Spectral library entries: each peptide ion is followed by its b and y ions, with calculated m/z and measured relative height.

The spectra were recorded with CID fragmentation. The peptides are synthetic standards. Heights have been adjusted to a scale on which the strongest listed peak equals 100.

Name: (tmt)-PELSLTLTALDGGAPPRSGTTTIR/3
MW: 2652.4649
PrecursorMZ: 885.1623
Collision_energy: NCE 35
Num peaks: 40
456.266 9 b2
490.298 2 y4
543.307 6 y10^2
569.350 12 b3
607.336 3 y12^2
635.847 100 y13^2
656.382 3 b4
693.360 4 y14^2
735.400 7 y7
749.902 4 y15^2
769.466 7 b5
785.421 6 y16^2
835.945 13 y17^2
870.513 51 b6
891.501 1 y8
892.487 2 y18^2
943.010 4 y19^2
983.597 6 b7
988.553 2 y9
999.553 4 y20^2
1003.560 2 b18^2
1032.070 3 b19^2
1043.069 5 y21^2
1082.594 5 b20^2
1084.645 8 b8
1085.606 6 y10
1099.611 10 y22^2
1155.682 5 b9
1156.643 6 y11
1164.132 2 y23^2
1183.642 5 b22^2
1213.665 7 y12
1240.184 16 b23^2
1268.766 3 b10
1270.686 5 y13
1383.793 22 b11
1385.713 5 y14
1497.836 1 b13
1568.873 3 b14
1569.834 1 y16

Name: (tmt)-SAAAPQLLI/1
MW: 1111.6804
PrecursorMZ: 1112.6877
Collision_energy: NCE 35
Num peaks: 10
317.202 2 b1
388.239 10 b2
459.276 28 b3
530.314 69 b4
583.381 8 y5
627.366 2 b5
654.419 2 y6
755.425 23 b6
868.509 65 b7
981.593 100 b8

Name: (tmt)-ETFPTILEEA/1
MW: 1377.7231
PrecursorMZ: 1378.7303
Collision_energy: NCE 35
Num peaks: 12
460.260 25 b2
574.308 3 y5
607.329 36 b3
704.382 5 b4
772.409 18 y7
805.429 26 b5
918.513 89 b6
919.477 8 y8
1020.525 5 y9
1031.597 65 b7
1160.640 77 b8
1289.683 100 b9

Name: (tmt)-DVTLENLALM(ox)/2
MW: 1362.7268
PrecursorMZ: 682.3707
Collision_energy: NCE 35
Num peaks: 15
279.137 42 y2
350.174 20 y3
444.266 3 b2
463.258 8 y4
545.313 3 b3
577.301 12 y5
658.397 11 b4
706.344 5 y6
787.440 16 b5
819.428 2 y7
901.483 17 b6
920.476 3 y8
1014.567 52 b7
1085.604 100 b8
1198.688 73 b9

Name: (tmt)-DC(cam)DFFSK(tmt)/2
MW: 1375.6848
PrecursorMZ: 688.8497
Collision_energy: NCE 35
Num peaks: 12
345.197 14 b1
376.276 10 y1
463.308 15 y2
505.228 4 b2
610.376 19 y3
620.255 100 b3
757.445 87 y4
767.323 14 b4
872.472 7 y5
914.392 11 b5
1001.424 6 b6
1032.502 17 y6

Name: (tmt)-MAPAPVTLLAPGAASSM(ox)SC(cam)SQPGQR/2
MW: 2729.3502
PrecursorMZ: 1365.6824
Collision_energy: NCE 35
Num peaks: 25
432.248 16 b2
457.252 11 y4
600.338 21 b4
672.342 5 y6
768.830 11 y15^2
796.459 21 b6
897.507 16 b7
919.405 5 y8
1010.591 32 b8
1066.017 11 y21^2
1066.440 11 y9
1123.675 63 b9
1153.472 11 y10
1185.581 5 y24^2
1194.712 100 b10
1240.505 11 y11
1311.542 21 y12
1348.786 16 b12
1419.823 5 b13
1439.600 5 y14
1490.860 5 b14
1536.653 89 y15
1607.690 32 y16
1720.774 11 y17
1934.906 11 y19

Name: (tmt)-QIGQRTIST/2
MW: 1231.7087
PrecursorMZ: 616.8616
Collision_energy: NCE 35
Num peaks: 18
207.098 4 y2
358.229 60 b1
406.751 44 b5^2
421.229 4 y4
457.274 38 b6^2
471.313 35 b2
513.817 58 b7^2
528.334 15 b3
557.333 100 b8^2
577.330 31 y5
656.393 27 b4
705.389 6 y6
762.410 54 y7
812.494 4 b5
875.495 62 y8
913.542 2 b6
1026.626 6 b7
1113.658 2 b8

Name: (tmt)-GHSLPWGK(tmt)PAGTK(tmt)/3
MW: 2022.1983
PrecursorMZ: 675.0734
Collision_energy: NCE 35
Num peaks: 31
287.192 4 b1
351.721 1 y5^2
376.276 14 y1
424.251 11 b2
477.323 4 y2
482.764 2 b7^2
511.283 15 b3
530.350 6 y6^2
534.345 12 y3
558.861 15 y7^2
605.382 7 y4
624.367 43 b4
651.900 16 y8^2
661.393 92 b8^2
700.427 100 y9^2
702.435 77 y5
709.919 3 b9^2
721.419 5 b5
745.438 8 b10^2
756.969 18 y10^2
773.948 2 b11^2
800.485 22 y11^2
824.472 7 b12^2
869.014 13 y12^2
907.499 4 b6
964.520 4 b7
1059.693 2 y6
1116.714 3 y7
1302.793 1 y8
1321.778 2 b8
1399.846 3 y9

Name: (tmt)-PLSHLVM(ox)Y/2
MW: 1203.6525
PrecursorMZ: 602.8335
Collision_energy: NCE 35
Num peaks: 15
329.117 21 y2
332.703 12 b4^2
389.245 15 b5^2
428.185 7 y3
438.779 26 b6^2
439.726 6 y7^2
440.307 2 b2
512.297 100 b7^2
527.339 3 b3
541.269 2 y4
664.398 14 b4
678.328 2 y5
765.360 1 y6
777.482 24 b5
876.550 45 b6